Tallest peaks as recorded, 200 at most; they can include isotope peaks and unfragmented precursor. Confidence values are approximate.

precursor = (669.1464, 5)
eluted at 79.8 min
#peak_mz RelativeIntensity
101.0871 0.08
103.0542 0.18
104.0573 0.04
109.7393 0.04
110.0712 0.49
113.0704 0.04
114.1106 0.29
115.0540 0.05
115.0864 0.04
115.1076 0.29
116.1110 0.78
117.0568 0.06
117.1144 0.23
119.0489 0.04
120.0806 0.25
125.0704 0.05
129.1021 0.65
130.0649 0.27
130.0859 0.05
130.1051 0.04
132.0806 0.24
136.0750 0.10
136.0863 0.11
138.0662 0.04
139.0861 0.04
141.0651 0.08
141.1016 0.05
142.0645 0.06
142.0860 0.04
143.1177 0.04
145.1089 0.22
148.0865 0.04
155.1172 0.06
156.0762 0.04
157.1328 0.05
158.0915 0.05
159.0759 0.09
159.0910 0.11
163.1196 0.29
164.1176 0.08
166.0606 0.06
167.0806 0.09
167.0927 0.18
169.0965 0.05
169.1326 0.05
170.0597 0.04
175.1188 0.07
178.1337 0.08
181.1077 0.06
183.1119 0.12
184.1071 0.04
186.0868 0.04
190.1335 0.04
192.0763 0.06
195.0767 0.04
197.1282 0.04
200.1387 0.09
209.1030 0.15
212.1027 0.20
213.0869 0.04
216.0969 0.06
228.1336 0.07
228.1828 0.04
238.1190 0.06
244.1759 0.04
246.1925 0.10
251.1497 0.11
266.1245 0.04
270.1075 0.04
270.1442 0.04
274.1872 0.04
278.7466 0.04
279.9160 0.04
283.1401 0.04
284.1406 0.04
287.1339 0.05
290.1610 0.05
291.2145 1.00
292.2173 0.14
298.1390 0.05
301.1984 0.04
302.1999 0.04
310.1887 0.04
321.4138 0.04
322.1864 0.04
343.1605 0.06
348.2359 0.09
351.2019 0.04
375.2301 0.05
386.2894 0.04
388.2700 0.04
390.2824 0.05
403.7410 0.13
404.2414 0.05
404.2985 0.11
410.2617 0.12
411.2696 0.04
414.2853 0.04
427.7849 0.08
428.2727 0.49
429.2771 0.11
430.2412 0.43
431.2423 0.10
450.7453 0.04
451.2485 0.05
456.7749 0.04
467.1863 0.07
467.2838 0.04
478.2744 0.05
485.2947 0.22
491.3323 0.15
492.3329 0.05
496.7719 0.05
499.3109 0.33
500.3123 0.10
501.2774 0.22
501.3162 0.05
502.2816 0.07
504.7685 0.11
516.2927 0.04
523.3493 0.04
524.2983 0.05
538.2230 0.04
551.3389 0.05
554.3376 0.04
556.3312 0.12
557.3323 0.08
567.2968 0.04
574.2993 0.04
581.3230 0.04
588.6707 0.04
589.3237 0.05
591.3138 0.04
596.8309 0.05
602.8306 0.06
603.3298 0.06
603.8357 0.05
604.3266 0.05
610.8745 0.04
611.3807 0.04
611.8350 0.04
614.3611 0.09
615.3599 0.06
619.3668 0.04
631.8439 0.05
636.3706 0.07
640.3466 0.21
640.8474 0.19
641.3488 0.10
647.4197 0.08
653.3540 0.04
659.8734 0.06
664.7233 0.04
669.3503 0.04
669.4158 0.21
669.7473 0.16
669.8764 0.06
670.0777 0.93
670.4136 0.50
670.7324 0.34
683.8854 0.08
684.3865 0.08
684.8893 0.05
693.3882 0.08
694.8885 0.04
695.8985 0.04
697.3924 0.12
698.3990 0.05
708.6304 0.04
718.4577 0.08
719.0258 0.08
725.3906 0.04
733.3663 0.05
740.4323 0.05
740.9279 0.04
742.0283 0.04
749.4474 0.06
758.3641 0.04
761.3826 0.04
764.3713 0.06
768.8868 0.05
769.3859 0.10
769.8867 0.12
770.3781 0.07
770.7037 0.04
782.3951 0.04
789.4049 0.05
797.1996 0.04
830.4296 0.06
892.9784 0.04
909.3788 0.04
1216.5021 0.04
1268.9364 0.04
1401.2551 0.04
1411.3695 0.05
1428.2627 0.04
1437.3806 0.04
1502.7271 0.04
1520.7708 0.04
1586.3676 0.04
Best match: [iTRAQ4plex]-VADALTNAVAHVDDMPNALSALSDLH[Carbamidomethyl]AHK[iTRAQ4plex], probability 20%; alternatively [iTRAQ4plex]-VADALTNAVAHVDDMPNALSALSDLHAH[Carbamidomethyl]K[iTRAQ4plex], probability 10%; alternatively [iTRAQ4plex]-VADALTNAVAHVDDMPNALSALSD[Carbamidomethyl]LHAHK[iTRAQ4plex], probability 5%
Interpreted peaks (top candidate):
291.2145,y1
116.1110,reporter
428.2727,y2
110.0712,immonium H
430.2412,b3
499.3109,y3
114.1106,reporter
115.1076,reporter
117.1144,reporter
145.1089,intact tag
501.2774,b4
640.3466,y10(2+)
640.8474,y10(2+) isotope
292.2173,y1 isotope
403.7410,y5(2+)
410.2617,y2-H2O
697.3924,b6-H2O
504.7685,y7(2+)
429.2771,y2 isotope
500.3123,y3 isotope
641.3488,y10(2+) 2nd isotope
431.2423,b3 isotope
614.3611,b5
693.3882,y4
467.1863,int HVDD
502.2816,b4 isotope
615.3599,b5 isotope
501.3162,y3 2nd isotope
287.1339,int TNA
404.2414,y5(2+) isotope
768.8868,b14(2+)
596.8309,y9(2+)
698.3990,b6-H2O isotope
244.1759,b1
274.1872,y1-NH3
283.1401,int PNA

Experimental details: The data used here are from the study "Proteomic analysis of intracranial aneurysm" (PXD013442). Taxonomy: Homo sapiens. Sample details: material: brain vessel tissue; groups in itraq mix: control and three intracranial aneurysm subgroups (pooled). The proteins were cleaved with trypsin. Acquired on LTQ Orbitrap with HCD.